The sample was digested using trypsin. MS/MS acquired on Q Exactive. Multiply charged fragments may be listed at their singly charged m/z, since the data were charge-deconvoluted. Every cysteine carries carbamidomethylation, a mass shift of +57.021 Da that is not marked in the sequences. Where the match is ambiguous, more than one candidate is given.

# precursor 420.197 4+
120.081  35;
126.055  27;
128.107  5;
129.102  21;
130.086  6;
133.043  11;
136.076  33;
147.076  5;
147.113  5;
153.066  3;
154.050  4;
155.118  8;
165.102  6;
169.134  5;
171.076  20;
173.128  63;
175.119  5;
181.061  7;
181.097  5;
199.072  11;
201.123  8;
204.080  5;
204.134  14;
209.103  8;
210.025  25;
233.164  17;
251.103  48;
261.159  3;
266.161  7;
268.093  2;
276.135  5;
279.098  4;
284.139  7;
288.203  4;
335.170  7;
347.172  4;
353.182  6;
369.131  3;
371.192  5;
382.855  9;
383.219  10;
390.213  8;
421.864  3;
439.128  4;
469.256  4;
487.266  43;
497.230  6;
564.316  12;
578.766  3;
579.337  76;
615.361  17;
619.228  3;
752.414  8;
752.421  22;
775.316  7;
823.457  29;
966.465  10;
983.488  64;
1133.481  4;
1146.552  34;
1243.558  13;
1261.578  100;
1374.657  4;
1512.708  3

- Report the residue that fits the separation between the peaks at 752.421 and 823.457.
  The spacing comes out at 71.036. That corresponds to alanine (A), residue mass 71.037.

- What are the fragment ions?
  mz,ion
1261.578,y10
983.488,y8
173.128,internal SI-CO
251.103,internal DY-CO
487.266,y4
1146.552,y9
136.076,imm. Y
823.457,y7
752.421,y6
129.102,y1-H2O
615.361,y5
204.134,y2
1243.558,y10-H2O
133.043,imm. C(cam)
199.072,b2-H2O
966.465,y8-NH3
382.855,y9^3
201.123,internal SI
209.103,internal AH
390.213,y3
266.161,internal HK
284.139,internal PW
130.086,y1-NH3
497.230,internal CAHK
147.113,y1
279.098,internal DY
439.128,internal DYC
469.256,y4-H2O
1374.657,y11
369.131,internal CAH

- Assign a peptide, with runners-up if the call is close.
  ESSIDYCAHKPWGK (0.99)

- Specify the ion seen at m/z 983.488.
  The ion y8 gives the peak at m/z 983.488; it corresponds to the last 8 residues (CAHKPWGK), charge 1+.

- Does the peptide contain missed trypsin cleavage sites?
  Zero.

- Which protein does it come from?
  SRCR domain-containing protein (NEMVEDRAFT_v1g130928, A7STB9), residues 81 to 94.

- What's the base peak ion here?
  At m/z 1261.578 the ion is y10, which denotes the last 10 residues (DYCAHKPWGK), charge 1+.